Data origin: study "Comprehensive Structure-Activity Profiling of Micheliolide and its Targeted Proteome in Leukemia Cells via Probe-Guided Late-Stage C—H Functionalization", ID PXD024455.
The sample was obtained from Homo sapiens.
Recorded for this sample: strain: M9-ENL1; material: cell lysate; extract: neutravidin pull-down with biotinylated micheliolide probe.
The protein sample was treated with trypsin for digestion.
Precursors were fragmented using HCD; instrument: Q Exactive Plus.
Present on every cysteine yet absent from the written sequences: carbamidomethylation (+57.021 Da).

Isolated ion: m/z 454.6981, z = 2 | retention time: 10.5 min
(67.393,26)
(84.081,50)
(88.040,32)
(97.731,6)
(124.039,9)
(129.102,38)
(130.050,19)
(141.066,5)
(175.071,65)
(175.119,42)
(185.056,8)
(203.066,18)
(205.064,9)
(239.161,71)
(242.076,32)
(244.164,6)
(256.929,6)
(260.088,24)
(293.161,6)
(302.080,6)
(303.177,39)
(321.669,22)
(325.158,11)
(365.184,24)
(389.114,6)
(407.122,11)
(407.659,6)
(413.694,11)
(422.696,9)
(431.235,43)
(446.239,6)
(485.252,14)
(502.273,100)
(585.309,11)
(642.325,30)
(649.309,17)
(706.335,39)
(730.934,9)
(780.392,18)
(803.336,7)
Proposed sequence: DSGM[+15.9949]AQQR - high
Molecular formula: C33H57N13O15S; Calculated mass: 907.3818 Da; Precursor error: -0.1 ppm; Explained intensity: 57%; From protein: Serine-protein kinase ATM (ATM, Q13315); Position in protein: 1305-1312; Taxon: Homo sapiens; Precursor neutral mass: 907.382 Da
Peak annotations:
(67.393,26) [unassigned]
(84.081,50) [unassigned]
(88.040,32) [a1]
(97.731,6) [unassigned]
(124.039,9) [unassigned]
(129.102,38) [unassigned]
(130.050,19) [unassigned]
(141.066,5) [unassigned]
(175.071,65) [a2]
(175.119,42) [y1]
(185.056,8) [b2-H2O]
(203.066,18) [b2]
(205.064,9) [internal GM[+15.9949]]
(239.161,71) [unassigned]
(242.076,32) [b3-H2O]
(244.164,6) [unassigned]
(256.929,6) [unassigned]
(260.088,24) [b3]
(293.161,6) [y5-CH4SO++]
(302.080,6) [unassigned]
(303.177,39) [y2]
(321.669,22) [unassigned]
(325.158,11) [y5++]
(365.184,24) [unassigned]
(389.114,6) [b4-H2O]
(407.122,11) [b4]
(407.659,6) [unassigned]
(413.694,11) [unassigned]
(422.696,9) [prec-CH4SO++]
(431.235,43) [y3]
(446.239,6) [unassigned]
(485.252,14) [unassigned]
(502.273,100) [y4]
(585.309,11) [y5-CH4SO]
(642.325,30) [unassigned]
(649.309,17) [y5]
(706.335,39) [y6]
(730.934,9) [unassigned]
(780.392,18) [unassigned]
(803.336,7) [unassigned]